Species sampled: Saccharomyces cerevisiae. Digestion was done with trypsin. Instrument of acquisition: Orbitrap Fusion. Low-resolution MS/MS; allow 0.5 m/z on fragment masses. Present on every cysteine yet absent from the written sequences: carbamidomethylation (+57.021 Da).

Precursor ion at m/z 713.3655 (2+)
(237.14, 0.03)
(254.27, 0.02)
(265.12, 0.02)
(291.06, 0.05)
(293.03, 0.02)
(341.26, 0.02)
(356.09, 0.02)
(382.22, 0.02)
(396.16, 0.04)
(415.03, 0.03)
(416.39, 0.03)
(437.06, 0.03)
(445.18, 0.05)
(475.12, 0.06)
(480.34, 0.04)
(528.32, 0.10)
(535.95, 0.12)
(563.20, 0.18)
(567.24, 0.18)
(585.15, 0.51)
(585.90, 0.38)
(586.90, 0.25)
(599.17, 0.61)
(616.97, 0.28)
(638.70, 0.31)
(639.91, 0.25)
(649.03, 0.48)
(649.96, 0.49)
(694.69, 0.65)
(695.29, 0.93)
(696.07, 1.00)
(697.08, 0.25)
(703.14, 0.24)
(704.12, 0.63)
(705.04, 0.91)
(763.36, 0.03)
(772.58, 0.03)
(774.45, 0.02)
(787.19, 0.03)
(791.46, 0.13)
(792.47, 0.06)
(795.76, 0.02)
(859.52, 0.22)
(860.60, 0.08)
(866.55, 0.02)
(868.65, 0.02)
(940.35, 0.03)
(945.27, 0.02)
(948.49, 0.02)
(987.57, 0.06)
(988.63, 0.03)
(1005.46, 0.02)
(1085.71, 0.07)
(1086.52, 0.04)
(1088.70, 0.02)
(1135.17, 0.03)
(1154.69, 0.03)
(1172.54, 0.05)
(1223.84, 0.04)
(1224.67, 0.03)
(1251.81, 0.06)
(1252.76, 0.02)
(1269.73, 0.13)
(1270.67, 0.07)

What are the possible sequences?
RPSPESHPVTYR, confident

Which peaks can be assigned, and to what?
  704.12 precursor-H2O²⁺
  859.52 y7
  567.24 b5
  1269.73 y11
  791.46 b7
  535.95 b10-H2O²⁺
  860.60 y7+i
  1085.71 y9
  1270.67 y11+i
  987.57 b9
  792.47 b7+i
  1172.54 y10
  1086.52 y9+i
  1154.69 y10-H2O
  772.58 y6
  237.14 b2-NH3
  341.26 b3
  254.27 b2
  1088.70 b10
  774.45 b7-NH3

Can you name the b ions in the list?
b2, b3, b5, b7, b9 and b10.

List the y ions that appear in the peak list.
y6, y7, y9, y10 and y11.

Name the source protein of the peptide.
Small ribosomal subunit protein mS35 (RSM24, Q03976), residues 174 to 185.